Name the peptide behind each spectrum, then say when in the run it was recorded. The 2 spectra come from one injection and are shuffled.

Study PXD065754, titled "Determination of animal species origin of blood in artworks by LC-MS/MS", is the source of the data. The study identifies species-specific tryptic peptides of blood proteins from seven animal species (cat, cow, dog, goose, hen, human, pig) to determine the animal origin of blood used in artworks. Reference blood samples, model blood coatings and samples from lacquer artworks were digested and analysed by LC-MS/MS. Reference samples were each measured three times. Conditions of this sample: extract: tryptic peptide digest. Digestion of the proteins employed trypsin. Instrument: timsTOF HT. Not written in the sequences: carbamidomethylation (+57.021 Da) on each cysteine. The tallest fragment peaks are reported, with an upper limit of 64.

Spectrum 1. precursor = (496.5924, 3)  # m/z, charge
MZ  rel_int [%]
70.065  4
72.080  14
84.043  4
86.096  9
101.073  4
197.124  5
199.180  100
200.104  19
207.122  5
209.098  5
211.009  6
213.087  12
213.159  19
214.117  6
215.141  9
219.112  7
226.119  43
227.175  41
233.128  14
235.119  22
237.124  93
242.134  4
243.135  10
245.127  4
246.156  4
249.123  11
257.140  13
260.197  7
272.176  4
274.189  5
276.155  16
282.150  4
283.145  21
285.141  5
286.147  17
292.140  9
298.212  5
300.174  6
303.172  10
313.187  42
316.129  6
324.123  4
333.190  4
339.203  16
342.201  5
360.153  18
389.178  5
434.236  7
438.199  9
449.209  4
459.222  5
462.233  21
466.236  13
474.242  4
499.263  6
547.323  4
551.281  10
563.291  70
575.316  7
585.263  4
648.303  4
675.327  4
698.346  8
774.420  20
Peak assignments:
- 563.29: y4
- 360.15: PDF internal
- 286.15: y2-NH3
- 339.20: b3
- 72.08: Imm-V
- 466.24: y3
- 303.17: y2
- 551.28: b5
- 438.20: PQPD internal
- 86.10: Imm-L/I
- 698.35: b6
- 389.18: QPY internal
- 459.22: PDFV internal
- 449.21: y3-NH3
- 70.07: Imm-P
- 84.04: Imm-Q-NH3
- 585.26: PQPDF internal
- 282.15: y4(2+)
First choice: IPQPDFVQPYQR 99%
Recorded at 48.2 min

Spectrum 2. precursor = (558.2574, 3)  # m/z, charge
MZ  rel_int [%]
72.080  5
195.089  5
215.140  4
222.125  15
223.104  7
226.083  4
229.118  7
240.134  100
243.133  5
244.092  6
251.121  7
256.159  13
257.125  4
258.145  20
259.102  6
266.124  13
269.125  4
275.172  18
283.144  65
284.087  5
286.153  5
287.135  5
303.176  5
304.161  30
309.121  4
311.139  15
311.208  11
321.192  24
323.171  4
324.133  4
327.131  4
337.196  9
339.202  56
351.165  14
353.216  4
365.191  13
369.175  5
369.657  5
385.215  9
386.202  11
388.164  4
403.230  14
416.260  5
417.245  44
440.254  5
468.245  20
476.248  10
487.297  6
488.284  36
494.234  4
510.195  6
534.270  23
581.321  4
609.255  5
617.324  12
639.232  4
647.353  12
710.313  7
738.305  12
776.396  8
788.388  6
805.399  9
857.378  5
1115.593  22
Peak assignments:
- 417.25: y3
- 488.28: y4
- 304.16: y2
- 365.19: b4
- 266.12: AGH internal
- 617.32: y5
- 738.31: b7
- 337.20: a4
- 710.31: a7
- 788.39: y7
- 287.14: y2-NH3
- 609.26: b6
- 72.08: Imm-V
- 286.15: y2-H2O
- 369.66: b7(2+)
- 494.23: b5
First choice: VAGHQ(deam)DEFGNEALQ(deam)R 95%
Recorded at 33.3 min